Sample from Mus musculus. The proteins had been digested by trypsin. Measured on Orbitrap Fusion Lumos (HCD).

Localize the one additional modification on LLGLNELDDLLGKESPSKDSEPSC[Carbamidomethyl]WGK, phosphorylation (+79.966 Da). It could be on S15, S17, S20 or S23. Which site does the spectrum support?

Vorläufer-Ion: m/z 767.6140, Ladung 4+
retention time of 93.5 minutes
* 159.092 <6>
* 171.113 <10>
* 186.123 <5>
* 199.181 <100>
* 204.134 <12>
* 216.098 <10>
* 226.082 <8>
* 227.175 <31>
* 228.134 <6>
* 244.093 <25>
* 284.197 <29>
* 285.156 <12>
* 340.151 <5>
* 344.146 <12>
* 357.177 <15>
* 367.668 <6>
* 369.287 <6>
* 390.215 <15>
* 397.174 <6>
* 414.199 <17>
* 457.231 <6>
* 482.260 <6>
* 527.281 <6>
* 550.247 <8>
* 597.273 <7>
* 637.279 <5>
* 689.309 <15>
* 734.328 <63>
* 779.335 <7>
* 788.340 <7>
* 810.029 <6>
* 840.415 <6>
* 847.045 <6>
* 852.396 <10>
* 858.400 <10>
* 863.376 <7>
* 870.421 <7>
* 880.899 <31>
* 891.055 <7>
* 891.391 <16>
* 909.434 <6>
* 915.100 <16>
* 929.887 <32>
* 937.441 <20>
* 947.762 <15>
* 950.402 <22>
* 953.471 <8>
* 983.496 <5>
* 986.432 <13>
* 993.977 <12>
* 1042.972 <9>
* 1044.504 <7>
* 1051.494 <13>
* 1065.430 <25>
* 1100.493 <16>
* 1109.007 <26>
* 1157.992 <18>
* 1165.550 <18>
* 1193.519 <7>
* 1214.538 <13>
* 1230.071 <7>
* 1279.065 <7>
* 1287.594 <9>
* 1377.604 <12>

The position is S15, as in LLGLNELDDLLGKES[Phospho]PSKDSEPSC[Carbamidomethyl]WGK. The ions y12^2 at 689.309 and y12 at 1377.604 fit S15 and not S17. Looking at y12^2 at 689.309, y8 at 950.402 and y9 at 1065.430, the match is with S15, not with S20. A modification at S15 accounts for y6 at 734.328, y8 at 950.402 and y9 at 1065.430, whereas one at S23 does not.

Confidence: 99%
Labelled peaks:
199.181 → a2
734.328 → y6
929.887 → y16^2
880.899 → y16-H3PO4^2
227.175 → b2
284.197 → b3
1109.007 → y20-H3PO4^2
244.093 → int(NE)
1065.430 → y9
950.402 → y8
937.441 → y17-H3PO4^2
1157.992 → y20^2
1165.550 → y21-H3PO4^2
414.199 → int(GLNE)
1100.493 → y19^2
891.391 → y23^3 iso1
357.177 → int(LNE)
390.215 → y3
689.309 → y12^2
947.762 → y25^3
1214.538 → y21^2
986.432 → y17^2
1051.494 → y19-H3PO4^2
285.156 → int(GLN)
344.146 → int(LDD)
993.977 → y18-H3PO4^2
1377.604 → y12
204.134 → y2
171.113 → int(LG)
852.396 → y15-H3PO4^2
216.098 → int(NE-CO)
1042.972 → y18^2
550.247 → y4
226.082 → int(NE-H2O)
1230.071 → y22-H3PO4^2
891.055 → y23^3
597.273 → y10^2
1193.519 → y10
1279.065 → y22^2
863.376 → y7
788.340 → y14-H3PO4^2
228.134 → int(LN)
159.092 → imm(W)
810.029 → y21^3
367.668 → y6^2
457.231 → int(LDDL)
983.496 → b9
637.279 → y5
186.123 → y2-H2O